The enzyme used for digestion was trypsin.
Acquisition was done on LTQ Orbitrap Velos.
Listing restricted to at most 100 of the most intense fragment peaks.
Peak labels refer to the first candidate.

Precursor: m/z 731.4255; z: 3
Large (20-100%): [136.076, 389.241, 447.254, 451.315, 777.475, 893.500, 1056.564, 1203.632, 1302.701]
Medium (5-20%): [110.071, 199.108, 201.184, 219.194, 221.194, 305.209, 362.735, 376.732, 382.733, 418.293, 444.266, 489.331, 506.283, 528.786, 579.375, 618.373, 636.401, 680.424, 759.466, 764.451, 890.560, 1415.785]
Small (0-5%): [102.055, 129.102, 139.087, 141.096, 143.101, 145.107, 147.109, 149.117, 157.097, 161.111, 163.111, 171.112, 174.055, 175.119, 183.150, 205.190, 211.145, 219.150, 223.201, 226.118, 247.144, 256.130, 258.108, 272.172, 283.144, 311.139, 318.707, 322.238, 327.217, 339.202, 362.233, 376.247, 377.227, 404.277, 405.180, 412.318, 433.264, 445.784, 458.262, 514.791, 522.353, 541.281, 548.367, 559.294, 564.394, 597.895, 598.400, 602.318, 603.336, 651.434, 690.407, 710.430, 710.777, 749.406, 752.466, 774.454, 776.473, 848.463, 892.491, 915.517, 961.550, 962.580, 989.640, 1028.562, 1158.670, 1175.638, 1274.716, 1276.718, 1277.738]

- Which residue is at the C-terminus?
  It is lysine (K).

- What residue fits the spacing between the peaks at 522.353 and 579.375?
  The gap equals 57.022 and corresponds to glycine (G), which has a residue mass of 57.021.

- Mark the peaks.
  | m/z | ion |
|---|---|
| 451.315 | y1 |
| 522.353 | y2 |
| 579.375 | y3 |
| 680.424 | y4 |
| 777.475 | y5 |
| 389.241 | y5^2 |
| 890.560 | y6 |
| 445.784 | y6^2 |
| 418.293 | b1 |
| 489.331 | b2 |
| 636.401 | b3 |
| 893.500 | b5 |
| 1056.564 | b6 |
| 1203.632 | b7 |
| 1302.701 | b8 |
| 1415.785 | b9 |
| 759.466 | y5-18 |
| 1028.562 | a6 |
| 1175.638 | a7 |
| 171.112 | int(PT-28) |
| 183.150 | int(IP-28) |
| 199.108 | int(PT) |
| 211.145 | int(IP) |
| 219.150 | int(FV-28) |
| 247.144 | int(FV) |
| 256.130 | int(PTG) |
| 258.108 | int(QE) |
| 283.144 | int(YF-28) |
| 311.139 | int(YF) |
| 102.055 | Imm-E |
| 136.076 | Imm-Y |
| 305.209 | whole tag |

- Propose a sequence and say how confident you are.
    (+304.21)-LAFQEYFVIPTGAK(+304.21) - 99%

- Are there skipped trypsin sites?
  Zero.

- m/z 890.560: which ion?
  Peak m/z 890.560 -> y6: the last 6 residues (IPTGAK), charge 1+.